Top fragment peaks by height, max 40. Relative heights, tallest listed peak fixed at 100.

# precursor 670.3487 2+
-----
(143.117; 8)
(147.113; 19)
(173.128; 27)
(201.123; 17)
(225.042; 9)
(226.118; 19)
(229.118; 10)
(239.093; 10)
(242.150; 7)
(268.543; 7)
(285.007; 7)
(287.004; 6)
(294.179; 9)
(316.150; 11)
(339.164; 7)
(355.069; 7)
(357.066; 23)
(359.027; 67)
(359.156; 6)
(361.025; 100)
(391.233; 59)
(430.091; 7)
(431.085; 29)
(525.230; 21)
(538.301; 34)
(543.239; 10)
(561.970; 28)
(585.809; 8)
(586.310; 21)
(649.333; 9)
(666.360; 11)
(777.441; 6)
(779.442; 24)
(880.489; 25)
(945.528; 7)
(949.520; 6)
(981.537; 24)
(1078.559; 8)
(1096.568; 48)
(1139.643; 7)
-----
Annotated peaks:
| m/z | ion |
|---|---|
| 147.113 | y1 |
| 226.118 | b2-18 |
| 294.179 | y2 |
| 359.156 | b3 |
| 391.233 | y3 |
| 538.301 | y4 |
| 543.239 | b5-18 |
| 649.333 | y5-17 |
| 666.360 | y5 |
| 779.442 | y6 |
| 880.489 | y7 |
| 981.537 | y8 |
| 1078.559 | y9-18 |
| 1096.568 | y9 |
Proposed peptide: [+43.0058]-SLDTTLQFPFK
ID confidence: 99%
PTMs: carbamylation on the N-terminus
Mass error: +0.7 ppm
Share of listed intensity explained: 40%
Residues whose order the peaks leave open: S1-L2

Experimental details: The specimen is from Homo sapiens. Sample conditions: strain: NB4; material: cells; medium: RPMI-1640; method: label-free nanoLC-MS/MS, Q Exactive, Top10 HCD. Protein cleavage by trypsin. Fragmentation type: HCD.